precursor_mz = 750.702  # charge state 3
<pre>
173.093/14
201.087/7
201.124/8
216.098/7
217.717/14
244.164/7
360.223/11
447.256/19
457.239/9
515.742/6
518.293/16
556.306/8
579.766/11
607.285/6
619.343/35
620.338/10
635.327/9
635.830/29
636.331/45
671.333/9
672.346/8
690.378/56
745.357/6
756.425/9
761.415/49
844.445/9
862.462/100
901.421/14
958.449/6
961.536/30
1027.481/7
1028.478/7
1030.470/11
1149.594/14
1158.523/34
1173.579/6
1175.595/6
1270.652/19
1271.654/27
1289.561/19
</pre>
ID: AEKQVDTEEAGMVTAATASNVK
Conf.: high, 99%
Theoretical neutral mass: 2249.0845 Da; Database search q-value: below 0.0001; Protein match: PC4 and SFRS1-interacting protein (Psip1, Q99JF8); Residues: 153-174; Neutral mass: 2249.084 Da
Annotated peaks: y9+ 862.46 | y7+ 690.38 | y8+ 761.42 | y6+ 619.34 | b11+ 1158.52 | y10+ 961.54 | y4+ 447.26 | b12+ 1289.56 | y5+ 518.29 | b8+ 901.42 | a2+ 173.09 | y12+ 1149.59 | b11++ 579.77 | y3+ 360.22 | b9+ 1030.47 | b4+ 457.24 | b6+ 671.33 | y9-H2O+ 844.45 | b5+ 556.31 | int(VT) 201.12 | b2+ 201.09 | b14++ 745.36 | b9++ 515.74

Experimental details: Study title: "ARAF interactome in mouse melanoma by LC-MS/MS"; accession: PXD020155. Source species: Mus musculus. Sample details: strain: NRAS-mutated mouse melanoma cells; material: cultured melanoma cells; medium: HAM F-12 with 10% fetal bovine serum; extract: anti-ARAF immunoprecipitation, on-bead tryptic digest. Peptides were produced with trypsin as the protease. MS2 spectra: HCD, acquired on Q Exactive HF-X.